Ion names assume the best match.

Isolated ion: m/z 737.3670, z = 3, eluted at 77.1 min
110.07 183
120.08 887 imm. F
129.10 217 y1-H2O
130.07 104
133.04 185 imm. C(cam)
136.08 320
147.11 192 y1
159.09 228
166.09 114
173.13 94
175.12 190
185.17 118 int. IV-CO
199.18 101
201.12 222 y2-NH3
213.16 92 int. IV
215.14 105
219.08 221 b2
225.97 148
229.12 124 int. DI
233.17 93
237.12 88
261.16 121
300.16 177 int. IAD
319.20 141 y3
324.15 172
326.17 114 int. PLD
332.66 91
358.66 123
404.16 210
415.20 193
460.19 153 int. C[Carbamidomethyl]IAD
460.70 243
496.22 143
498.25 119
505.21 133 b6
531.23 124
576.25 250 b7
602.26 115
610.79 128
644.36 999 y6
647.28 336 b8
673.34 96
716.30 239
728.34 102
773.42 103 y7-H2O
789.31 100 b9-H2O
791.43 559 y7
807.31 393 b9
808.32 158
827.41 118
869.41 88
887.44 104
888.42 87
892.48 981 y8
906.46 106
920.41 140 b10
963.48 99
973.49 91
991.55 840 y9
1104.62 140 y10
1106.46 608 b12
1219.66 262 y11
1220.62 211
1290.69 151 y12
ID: M[Oxidation]ASAGAAAC[Carbamidomethyl]IADIVTFPLDTAK
Probability: 99%
Calculated monoisotopic mass: 2209.0759 Da
Mass error: +1.5 ppm
Matched intensity: 64%
Bond coverage: 14 of 21

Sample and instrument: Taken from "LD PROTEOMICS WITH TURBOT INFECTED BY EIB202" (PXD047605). Taxonomy: Scophthalmus maximus. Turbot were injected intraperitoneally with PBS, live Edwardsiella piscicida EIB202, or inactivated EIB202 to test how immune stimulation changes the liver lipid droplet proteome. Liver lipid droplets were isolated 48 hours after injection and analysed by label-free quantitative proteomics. Recorded for this sample: material: liver lipid droplets; time: 48 hours post-injection; treatment: PBS injection (control). Proteolysis was carried out with trypsin. Mass spectrometer: Q Exactive HF. Fragmentation method: HCD.